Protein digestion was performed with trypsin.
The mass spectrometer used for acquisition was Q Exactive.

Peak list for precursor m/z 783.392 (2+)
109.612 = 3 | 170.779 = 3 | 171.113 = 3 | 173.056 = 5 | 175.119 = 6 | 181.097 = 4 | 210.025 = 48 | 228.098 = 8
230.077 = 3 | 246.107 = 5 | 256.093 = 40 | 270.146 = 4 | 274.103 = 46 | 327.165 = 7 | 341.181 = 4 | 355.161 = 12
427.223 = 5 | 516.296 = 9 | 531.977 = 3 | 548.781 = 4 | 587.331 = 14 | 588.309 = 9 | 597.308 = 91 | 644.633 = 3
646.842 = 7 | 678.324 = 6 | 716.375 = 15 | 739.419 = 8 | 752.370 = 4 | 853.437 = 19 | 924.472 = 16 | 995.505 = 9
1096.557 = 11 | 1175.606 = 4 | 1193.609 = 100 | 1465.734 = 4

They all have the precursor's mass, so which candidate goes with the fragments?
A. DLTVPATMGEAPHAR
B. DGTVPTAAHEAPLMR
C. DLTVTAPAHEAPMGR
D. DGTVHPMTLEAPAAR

B, i.e. DGTVPTAAHEAPLMR.

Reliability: very high, 99%
Fragment annotation: [(173.056, "b2"), (175.119, "y1"), (246.107, "a3"), (256.093, "b3-H2O"), (270.146, "int(PTA)"), (274.103, "b3"), (341.181, "int(PTAA)"), (355.161, "b4-H2O"), (427.223, "y7(2+)"), (516.296, "y4"), (548.781, "y10(2+)"), (587.331, "y5"), (597.308, "y11(2+)"), (646.842, "y12(2+)"), (716.375, "y6"), (853.437, "y7"), (924.472, "y8"), (995.505, "y9"), (1096.557, "y10"), (1175.606, "y11-H2O"), (1193.609, "y11")]